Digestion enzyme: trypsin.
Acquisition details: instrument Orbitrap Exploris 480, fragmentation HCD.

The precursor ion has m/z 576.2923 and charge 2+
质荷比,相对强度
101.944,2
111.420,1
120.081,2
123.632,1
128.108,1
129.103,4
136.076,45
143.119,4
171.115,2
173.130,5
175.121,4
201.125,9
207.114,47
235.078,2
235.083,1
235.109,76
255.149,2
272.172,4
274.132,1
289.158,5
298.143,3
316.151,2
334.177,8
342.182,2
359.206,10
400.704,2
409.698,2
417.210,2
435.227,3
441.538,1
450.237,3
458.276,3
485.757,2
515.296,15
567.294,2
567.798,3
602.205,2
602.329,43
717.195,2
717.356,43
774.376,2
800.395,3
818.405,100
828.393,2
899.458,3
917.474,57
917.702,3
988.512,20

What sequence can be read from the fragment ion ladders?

The uncharged mass of the precursor at m/z 576.2923 (2+) is 1150.570 Da.

Beginning at water plus a proton (19.018), read the y ions from the C-terminus:
y1 175.121: +156.103 = R
y2 272.172: +97.051 = P
y3 359.206: +87.034 = S
y4 458.276: +99.070 = V
y5 515.296: +57.020 = G
y6 602.329: +87.033 = S
y7 717.356: +115.027 = D
y8 818.405: +101.049 = T
y9 917.474: +99.069 = V
y10 988.512: +71.038 = A
From the last y ion to the whole peptide (MH+): 163.07 = Y

Beginning at a proton (1.007), read the b ions from the N-terminus:
b2 235.109: +234.102 = tentatively A + Y, or F + S, or H + P, order unknown
b3 334.177: +99.068 = V
b4 435.227: +101.050 = T

With a calculated mass of 1150.562 Da, YAVTDSGVSPR is the matched peptide.

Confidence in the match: confident, 99%
Peak annotations:
136.076 Imm-Y
143.119 int. AV-CO
171.115 int. AV
173.130 int. VT-CO
175.121 y(1)
201.125 int. VT
207.114 a(2)
235.109 b(2)
255.149 y(2)-NH3
272.172 y(2)
298.143 int. VTD-H2O
316.151 int. VTD
334.177 b(3)
342.182 y(3)-NH3
359.206 y(3)
400.704 y(8)-H2O²⁺
435.227 b(4)
450.237 y(9)-H2O²⁺
458.276 y(4)
485.757 y(10)-H2O²⁺
515.296 y(5)
602.329 y(6)
717.356 y(7)
800.395 y(8)-H2O
818.405 y(8)
899.458 y(9)-H2O
917.474 y(9)
988.512 y(10)